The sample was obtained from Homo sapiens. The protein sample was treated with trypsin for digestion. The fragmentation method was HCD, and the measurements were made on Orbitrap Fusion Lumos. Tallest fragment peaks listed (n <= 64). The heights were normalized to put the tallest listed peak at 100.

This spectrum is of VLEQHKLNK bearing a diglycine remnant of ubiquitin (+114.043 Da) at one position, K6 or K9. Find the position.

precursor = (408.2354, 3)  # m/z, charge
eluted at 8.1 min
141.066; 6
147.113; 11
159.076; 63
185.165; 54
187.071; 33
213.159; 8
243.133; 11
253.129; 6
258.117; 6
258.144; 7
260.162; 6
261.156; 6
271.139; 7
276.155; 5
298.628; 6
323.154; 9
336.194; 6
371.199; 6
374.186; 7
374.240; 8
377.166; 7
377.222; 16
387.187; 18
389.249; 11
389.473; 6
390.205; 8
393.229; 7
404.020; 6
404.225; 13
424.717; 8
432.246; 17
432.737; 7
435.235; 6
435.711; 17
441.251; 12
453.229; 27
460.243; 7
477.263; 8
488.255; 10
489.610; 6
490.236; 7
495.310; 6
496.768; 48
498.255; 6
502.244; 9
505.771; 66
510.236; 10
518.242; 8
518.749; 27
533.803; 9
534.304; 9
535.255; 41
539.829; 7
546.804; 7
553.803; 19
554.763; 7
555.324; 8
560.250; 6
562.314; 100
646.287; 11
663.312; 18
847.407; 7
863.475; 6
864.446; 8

The ions y1 at 147.113 and y3 at 374.240 fit K6 and not K9. The site turns out to be K6: VLEQHK(+114.04)LNK.

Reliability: 95%
Fragment matches: 147.11 = y1 | 185.17 = a2 | 213.16 = b2 | 243.13 = int(LE) | 261.16 = y2 | 374.24 = y3 | 377.22 = y5²⁺ | 432.74 = y6-NH3²⁺ | 441.25 = y6²⁺ | 453.23 = b4-NH3 | 496.77 = y7-H2O²⁺ | 505.77 = y7²⁺ | 553.80 = y8-NH3²⁺ | 562.31 = y8²⁺